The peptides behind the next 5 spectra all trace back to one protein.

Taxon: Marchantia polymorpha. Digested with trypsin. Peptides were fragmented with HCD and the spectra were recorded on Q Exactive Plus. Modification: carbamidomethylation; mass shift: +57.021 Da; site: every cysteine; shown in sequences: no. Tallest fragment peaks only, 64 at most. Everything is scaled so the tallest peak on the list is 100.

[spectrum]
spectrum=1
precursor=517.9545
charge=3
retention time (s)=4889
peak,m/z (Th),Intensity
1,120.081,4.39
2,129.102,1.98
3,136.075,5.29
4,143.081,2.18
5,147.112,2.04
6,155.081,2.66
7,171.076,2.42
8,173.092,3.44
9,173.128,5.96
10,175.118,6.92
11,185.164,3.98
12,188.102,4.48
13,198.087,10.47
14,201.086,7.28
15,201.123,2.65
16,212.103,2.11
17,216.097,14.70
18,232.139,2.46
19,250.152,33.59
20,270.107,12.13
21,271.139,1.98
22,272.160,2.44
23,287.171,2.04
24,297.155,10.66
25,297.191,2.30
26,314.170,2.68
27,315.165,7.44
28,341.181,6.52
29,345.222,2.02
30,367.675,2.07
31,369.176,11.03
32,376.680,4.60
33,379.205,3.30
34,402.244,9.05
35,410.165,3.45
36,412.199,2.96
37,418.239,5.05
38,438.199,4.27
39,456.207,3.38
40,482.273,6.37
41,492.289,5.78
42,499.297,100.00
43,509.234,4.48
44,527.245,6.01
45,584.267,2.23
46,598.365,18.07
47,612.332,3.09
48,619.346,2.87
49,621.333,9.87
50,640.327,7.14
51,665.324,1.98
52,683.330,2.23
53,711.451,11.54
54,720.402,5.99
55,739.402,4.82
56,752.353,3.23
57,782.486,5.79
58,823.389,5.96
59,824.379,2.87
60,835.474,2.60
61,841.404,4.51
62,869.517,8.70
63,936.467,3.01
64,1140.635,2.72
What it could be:
1. NTVPGDVSALVPGGIR, 98%
Peak identities: PG internal = 155.081; TV-CO internal = 173.128; y1 = 175.118; a2 = 188.102; b2-H2O = 198.087; TV internal = 201.123; PGG internal = 212.103; b2 = 216.097; y5^2+ = 250.152; PGD internal = 270.107; SAL internal = 272.160; a3 = 287.171; b3-H2O = 297.155; b3 = 315.165; y3 = 345.222; VPGD internal = 369.176; y4 = 402.244; PGDVS internal = 456.207; y5-NH3 = 482.273; y5 = 499.297; PGDVSA internal = 527.245; b6 = 584.267; y6 = 598.365; y13^2+ = 619.346; b7-H2O = 665.324; b7 = 683.330; y7 = 711.451; b8-H2O = 752.353; y8 = 782.486; b9-H2O = 823.389; b9-NH3 = 824.379; b9 = 841.404; y9 = 869.517; b10-H2O = 936.467; y12 = 1140.635

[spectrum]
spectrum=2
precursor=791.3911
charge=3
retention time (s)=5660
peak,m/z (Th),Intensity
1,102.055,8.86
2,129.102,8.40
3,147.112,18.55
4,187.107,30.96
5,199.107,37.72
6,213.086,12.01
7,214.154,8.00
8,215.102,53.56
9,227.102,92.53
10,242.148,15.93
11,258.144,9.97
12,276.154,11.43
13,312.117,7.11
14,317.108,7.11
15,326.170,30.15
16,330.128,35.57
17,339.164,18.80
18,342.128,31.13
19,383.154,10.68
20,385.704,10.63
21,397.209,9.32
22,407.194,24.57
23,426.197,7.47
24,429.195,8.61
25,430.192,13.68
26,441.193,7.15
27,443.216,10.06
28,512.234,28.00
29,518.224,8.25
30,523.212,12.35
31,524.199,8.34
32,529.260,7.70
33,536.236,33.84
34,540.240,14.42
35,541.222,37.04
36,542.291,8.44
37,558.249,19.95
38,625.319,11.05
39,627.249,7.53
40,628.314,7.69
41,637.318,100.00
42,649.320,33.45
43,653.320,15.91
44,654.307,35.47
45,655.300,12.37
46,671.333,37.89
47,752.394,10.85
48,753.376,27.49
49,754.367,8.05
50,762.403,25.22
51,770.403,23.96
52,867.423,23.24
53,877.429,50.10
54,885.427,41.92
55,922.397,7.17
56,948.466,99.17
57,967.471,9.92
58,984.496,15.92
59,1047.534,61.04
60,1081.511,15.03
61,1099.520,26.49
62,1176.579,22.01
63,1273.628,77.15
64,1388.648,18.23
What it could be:
1. QLNSDLVDVDPEVADIIEMEK, 99%
Peak identities: Imm-E = 102.055; y1-H2O = 129.102; y1 = 147.112; VD-CO internal = 187.107; PE-CO internal = 199.107; DP internal = 213.086; a2 = 214.154; VD internal = 215.102; PE internal = 227.102; b2 = 242.148; y2-H2O = 258.144; y2 = 276.154; NSD internal = 317.108; PEV internal = 326.170; DVD internal = 330.128; b3-NH3 = 339.164; DPE internal = 342.128; PEVA internal = 397.209; y3 = 407.194; b4-NH3 = 426.197; VDVD internal = 429.195; LNSD internal = 430.192; VDPE internal = 441.193; PEVAD internal = 512.234; y4-H2O = 518.224; y4 = 536.236; b5-H2O = 540.240; b5-NH3 = 541.222; b5 = 558.249; PEVADI internal = 625.319; y11-H2O^2+ = 628.314; y11^2+ = 637.318; y5 = 649.320; b6-H2O = 653.320; b6-NH3 = 654.307; b6 = 671.333; b7-H2O = 752.394; b7-NH3 = 753.376; y6 = 762.403; b7 = 770.403; b8-H2O = 867.423; y7 = 877.429; b8 = 885.427; y8 = 948.466; b9-NH3 = 967.471; b9 = 984.496; y9 = 1047.534; b10-H2O = 1081.511; b10 = 1099.520; y10 = 1176.579; y11 = 1273.628; y12 = 1388.648

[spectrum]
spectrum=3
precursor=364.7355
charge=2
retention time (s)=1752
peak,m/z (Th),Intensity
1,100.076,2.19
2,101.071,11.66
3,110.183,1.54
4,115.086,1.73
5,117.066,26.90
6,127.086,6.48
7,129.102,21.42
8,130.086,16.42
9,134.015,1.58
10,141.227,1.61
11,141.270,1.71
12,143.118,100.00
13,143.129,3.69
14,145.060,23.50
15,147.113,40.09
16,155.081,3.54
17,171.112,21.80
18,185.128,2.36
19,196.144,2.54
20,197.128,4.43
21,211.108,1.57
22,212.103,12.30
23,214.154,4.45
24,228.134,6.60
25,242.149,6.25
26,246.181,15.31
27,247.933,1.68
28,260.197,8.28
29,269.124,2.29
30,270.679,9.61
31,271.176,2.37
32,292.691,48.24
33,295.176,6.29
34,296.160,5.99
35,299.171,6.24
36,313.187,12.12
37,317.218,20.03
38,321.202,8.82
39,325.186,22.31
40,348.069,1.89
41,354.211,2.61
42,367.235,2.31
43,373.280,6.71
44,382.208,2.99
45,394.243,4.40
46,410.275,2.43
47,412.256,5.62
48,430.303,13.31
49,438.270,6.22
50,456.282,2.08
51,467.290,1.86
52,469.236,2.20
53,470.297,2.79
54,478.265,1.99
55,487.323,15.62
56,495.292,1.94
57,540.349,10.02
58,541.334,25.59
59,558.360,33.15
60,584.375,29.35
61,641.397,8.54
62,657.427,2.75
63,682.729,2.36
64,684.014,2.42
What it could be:
1. AVQIAVK, 99%
Peak identities: Imm-Q = 101.071; y1-H2O = 129.102; y1-NH3 = 130.086; a2 = 143.118; y1 = 147.113; b2 = 171.112; IA internal = 185.128; QI-CO internal = 214.154; VQ internal = 228.134; QI internal = 242.149; y2 = 246.181; a3 = 271.176; b3 = 299.171; QIA internal = 313.187; y3 = 317.218; b4-H2O = 394.243; b4 = 412.256; y4 = 430.303; y5-NH3 = 541.334; y5 = 558.360; y6 = 657.427
Likely co-fragmented peptide: SGPNLLK (2+), giving b2 = 145.060; y2 = 260.197; y3 = 373.280; y4 = 487.323; y5 = 584.375; y6 = 641.397

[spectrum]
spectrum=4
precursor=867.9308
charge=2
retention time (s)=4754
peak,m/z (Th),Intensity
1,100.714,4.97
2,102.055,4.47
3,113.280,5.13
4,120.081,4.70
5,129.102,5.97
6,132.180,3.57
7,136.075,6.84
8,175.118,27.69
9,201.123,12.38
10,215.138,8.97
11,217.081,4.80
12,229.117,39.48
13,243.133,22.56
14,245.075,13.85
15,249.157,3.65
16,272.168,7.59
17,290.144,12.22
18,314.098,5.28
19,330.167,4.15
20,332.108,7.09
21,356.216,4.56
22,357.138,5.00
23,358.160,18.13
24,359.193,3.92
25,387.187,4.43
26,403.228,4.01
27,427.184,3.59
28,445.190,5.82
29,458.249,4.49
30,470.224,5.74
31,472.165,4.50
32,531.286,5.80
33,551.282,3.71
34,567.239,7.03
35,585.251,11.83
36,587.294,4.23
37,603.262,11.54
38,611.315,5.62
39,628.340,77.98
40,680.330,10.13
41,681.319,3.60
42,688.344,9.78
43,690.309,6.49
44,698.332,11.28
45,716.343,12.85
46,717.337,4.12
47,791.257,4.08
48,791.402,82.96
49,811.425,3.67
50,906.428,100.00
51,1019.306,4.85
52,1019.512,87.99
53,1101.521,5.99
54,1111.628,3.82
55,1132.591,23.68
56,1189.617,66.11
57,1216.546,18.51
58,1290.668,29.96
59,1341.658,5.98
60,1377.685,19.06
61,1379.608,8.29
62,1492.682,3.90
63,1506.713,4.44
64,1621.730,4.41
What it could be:
1. LDESTGLIDYPQIDR, 99%
Peak identities: Imm-E = 102.055; Imm-Y = 136.075; y1 = 175.118; a2 = 201.123; ES internal = 217.081; b2 = 229.117; DE internal = 245.075; y2 = 290.144; DES-H2O internal = 314.098; a3 = 330.167; DES internal = 332.108; b3 = 358.160; STGL internal = 359.193; y3 = 403.228; b4-H2O = 427.184; b4 = 445.190; y4 = 531.286; b6-H2O = 585.251; b6 = 603.262; y5-NH3 = 611.315; y5 = 628.340; a7 = 688.344; b7-H2O = 698.332; b7 = 716.343; y6 = 791.402; y7 = 906.428; y8 = 1019.512; y9 = 1132.591; y10 = 1189.617; y11 = 1290.668; y12 = 1377.685

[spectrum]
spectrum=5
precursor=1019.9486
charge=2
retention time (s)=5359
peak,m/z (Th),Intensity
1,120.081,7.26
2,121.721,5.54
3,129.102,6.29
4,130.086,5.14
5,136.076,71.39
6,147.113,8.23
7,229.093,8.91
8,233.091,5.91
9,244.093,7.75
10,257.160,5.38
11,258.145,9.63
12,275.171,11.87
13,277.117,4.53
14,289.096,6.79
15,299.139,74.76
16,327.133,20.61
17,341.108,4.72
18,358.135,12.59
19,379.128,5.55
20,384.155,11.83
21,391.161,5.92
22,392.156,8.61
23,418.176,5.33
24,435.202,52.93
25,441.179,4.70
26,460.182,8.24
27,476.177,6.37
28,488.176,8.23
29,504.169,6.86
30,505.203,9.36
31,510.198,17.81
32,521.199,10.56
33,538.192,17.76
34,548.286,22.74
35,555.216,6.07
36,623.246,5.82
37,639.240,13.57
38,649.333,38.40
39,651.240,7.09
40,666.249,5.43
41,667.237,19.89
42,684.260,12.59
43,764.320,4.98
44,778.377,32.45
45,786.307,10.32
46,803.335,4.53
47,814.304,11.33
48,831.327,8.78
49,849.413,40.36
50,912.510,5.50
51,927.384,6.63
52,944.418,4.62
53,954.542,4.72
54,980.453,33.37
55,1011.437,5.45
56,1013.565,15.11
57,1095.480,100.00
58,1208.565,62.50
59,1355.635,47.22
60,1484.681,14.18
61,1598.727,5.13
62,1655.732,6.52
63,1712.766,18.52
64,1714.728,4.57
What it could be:
1. YYGGNEFIDMAETLCQK, 99%
Peak identities: Imm-F = 120.081; y1-H2O = 129.102; y1-NH3 = 130.086; Imm-Y = 136.076; y1 = 147.113; GGN internal = 229.093; NE internal = 244.093; y2-H2O = 257.160; y2-NH3 = 258.145; y2 = 275.171; EF internal = 277.117; CQ internal = 289.096; a2 = 299.139; b2 = 327.133; GGNE internal = 358.135; b3 = 384.155; NEF internal = 391.161; YGGN internal = 392.156; y3-NH3 = 418.176; y3 = 435.202; b4 = 441.179; b5-NH3 = 538.192; y4 = 548.286; b5 = 555.216; y5 = 649.333; b6-H2O = 666.249; b6-NH3 = 667.237; b6 = 684.260; y6 = 778.377; a7 = 803.335; b7-NH3 = 814.304; b7 = 831.327; y7 = 849.413; b8-NH3 = 927.384; b8 = 944.418; y8 = 980.453; parent-NH3^2+ = 1011.437; y9 = 1095.480; y10 = 1208.565; y11 = 1355.635; y12 = 1484.681; y13 = 1598.727; y14 = 1655.732; y15 = 1712.766

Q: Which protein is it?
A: Serine hydroxymethyltransferase (AXG93_3384s1220, A0A176WEH5).

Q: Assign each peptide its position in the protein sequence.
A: QLNSDLVDVDPEVADIIEMEK (57-77), YYGGNEFIDMAETLCQK (118-134), LDESTGLIDYPQIDR (210-224), NTVPGDVSALVPGGIR (422-437), AVQIAVK (463-469).

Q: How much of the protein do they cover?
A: 15% (76 of 524 residues).